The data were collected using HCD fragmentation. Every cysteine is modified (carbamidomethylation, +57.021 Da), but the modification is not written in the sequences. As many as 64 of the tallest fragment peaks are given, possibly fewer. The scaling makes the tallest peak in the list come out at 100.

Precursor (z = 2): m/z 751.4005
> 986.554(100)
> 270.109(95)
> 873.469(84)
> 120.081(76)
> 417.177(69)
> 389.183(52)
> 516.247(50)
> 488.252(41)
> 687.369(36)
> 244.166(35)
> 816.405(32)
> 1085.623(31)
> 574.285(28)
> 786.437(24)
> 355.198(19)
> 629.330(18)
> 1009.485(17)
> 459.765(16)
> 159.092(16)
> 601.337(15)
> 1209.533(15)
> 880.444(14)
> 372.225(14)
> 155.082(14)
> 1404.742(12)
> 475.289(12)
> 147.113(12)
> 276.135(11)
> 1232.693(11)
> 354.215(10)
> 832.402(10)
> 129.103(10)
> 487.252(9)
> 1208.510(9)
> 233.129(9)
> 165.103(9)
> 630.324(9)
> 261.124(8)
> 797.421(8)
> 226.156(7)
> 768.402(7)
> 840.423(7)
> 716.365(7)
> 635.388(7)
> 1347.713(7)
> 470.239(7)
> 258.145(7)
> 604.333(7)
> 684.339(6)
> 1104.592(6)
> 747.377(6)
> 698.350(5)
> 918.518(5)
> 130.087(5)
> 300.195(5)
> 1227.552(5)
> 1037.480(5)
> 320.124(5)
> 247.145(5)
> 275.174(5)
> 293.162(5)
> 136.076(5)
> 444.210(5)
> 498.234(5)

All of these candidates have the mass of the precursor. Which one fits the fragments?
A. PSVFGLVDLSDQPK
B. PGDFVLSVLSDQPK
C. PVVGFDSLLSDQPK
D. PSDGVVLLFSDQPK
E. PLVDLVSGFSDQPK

Candidate B, PGDFVLSVLSDQPK.

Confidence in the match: very strong, 99%
Ion assignments: y1 at 147.11 | y2 at 244.17 | y3 at 372.23 | y4 at 487.25 | y5 at 574.29 | y6 at 687.37 | y7 at 786.44 | y8 at 873.47 | y9 at 986.55 | y10 at 1085.62 | y11 at 1232.69 | y12 at 1347.71 | y13 at 1404.74 | b2 at 155.08 | b3 at 270.11 | b4 at 417.18 | b5 at 516.25 | b6 at 629.33 | b7 at 716.37 | y1-H2O at 129.10 | y1-NH3 at 130.09 | y2-H2O at 226.16 | y3-H2O at 354.22 | y3-NH3 at 355.20 | b5-H2O at 498.23 | b7-H2O at 698.35 | b8-H2O at 797.42 | a4 at 389.18 | a5 at 488.25 | a6 at 601.34 | int. FV at 247.15 | int. VLS at 300.20 | int. GDF at 320.12 | int. LSDQ at 444.21 | immonium F at 120.08